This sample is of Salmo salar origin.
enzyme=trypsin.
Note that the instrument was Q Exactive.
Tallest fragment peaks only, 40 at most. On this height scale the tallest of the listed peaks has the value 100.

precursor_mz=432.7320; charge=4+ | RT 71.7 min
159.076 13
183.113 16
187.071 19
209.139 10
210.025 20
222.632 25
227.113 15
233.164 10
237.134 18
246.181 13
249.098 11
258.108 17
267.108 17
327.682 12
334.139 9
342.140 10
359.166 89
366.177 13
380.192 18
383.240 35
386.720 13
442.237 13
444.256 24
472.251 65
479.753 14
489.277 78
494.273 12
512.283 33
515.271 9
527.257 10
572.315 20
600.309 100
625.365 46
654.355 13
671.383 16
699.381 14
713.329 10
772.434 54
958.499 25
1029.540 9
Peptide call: SRDLQVAGEFLEHVK
Assignment confidence: 99%
Elemental formula: C76H122N22O24
Theoretical neutral mass: 1726.9002 Da
Precursor mass error: -0.8 ppm
Cleavages seen: 10 of 14
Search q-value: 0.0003
From protein: Complement component C9 (c9, A0A1S3LT49)
Neutral mass: 1726.899 Da
What each peak is:
159.076 13 (internal GE-CO)
183.113 16 (?)
187.071 19 (internal GE)
209.139 10 (internal HV-CO)
210.025 20 (?)
222.632 25 (?)
227.113 15 (b2-NH3)
233.164 10 (?)
237.134 18 (internal HV)
246.181 13 (y2)
249.098 11 (internal EH-H2O)
258.108 17 (internal AGE)
267.108 17 (internal EH)
327.682 12 (?)
334.139 9 (internal GEF)
342.140 10 (b3-NH3)
359.166 89 (b3)
366.177 13 (internal EHV)
380.192 18 (internal LEH)
383.240 35 (y3)
386.720 13 (y6^2)
442.237 13 (y7-H2O^2)
444.256 24 (a4)
472.251 65 (b4)
479.753 14 (y8^2)
489.277 78 (?)
494.273 12 (y4-H2O)
512.283 33 (y4)
515.271 9 (y9^2)
527.257 10 (internal FLEH)
572.315 20 (a5)
600.309 100 (b5)
625.365 46 (y5)
654.355 13 (?)
671.383 16 (a6)
699.381 14 (b6)
713.329 10 (?)
772.434 54 (y6)
958.499 25 (y8)
1029.540 9 (y9)